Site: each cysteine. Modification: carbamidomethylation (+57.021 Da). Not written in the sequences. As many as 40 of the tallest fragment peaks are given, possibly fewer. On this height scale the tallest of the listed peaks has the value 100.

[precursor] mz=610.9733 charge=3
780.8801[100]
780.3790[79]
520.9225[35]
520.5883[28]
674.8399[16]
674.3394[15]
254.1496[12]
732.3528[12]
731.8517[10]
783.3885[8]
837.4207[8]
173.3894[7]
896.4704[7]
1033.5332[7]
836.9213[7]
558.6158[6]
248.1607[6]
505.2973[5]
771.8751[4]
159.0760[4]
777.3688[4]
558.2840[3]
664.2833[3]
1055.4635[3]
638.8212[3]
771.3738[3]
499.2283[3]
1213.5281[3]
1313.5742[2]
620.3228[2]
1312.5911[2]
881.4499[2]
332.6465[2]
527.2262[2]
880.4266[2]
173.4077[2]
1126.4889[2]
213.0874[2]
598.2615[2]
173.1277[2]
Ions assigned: 248.1607 y2 +TK; 505.2973 y5 +ASV; 620.3228 y6 +D; 783.3885 y7 +Y; 896.4704 y8 +L; 1033.5332 y9 +H; 638.8212 y11^2 +GW; 674.3394 y12^2 +A; 731.8517 y13^2 +D; 780.3790 y14^2 +P; 520.5883 y14^3; 836.9213 y15^2 +L; 558.2840 y15^3; 880.4266 y16^2 +S; 159.0760 b2 +AS; 771.3738 y14-H2O^2; 254.1496 b3-H2O; 213.0874 internal-PD; 527.2262 internal-PDAGW; 664.2833 internal-PDAGWH; 520.9225 y14^3 13C; 558.6158 y15^3 13C; 674.8399 y12^2 13C; 732.3528 y13^2 13C; 771.8751 y14-H2O^2 13C; 780.8801 y14^2 13C; 837.4207 y15^2 13C
Hits:
1. ASLPDAGWHLYDASVTK - 99%
Modified residues: none; Chemical formula: C83H123N21O26; Mass error: +1.8 ppm; Matched intensity: 91%; Bonds covered: 12 of 16; From protein: Uncharacterized protein (FEAC_23670, A0A0D8FRH9); Protein positions: 109-125; Precursor neutral mass: 1829.898 Da

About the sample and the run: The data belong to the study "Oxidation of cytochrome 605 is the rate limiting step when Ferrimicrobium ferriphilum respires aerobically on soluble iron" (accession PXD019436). The sample was sourced from Ferrimicrobium acidiphilum DSM 19497. Conditions of this sample: run type: fraction series; strain: DSM 19497; material: cells; fraction: basic reverse phase fraction 11. The protease here was trypsin. Acquisition: HCD on Orbitrap Fusion.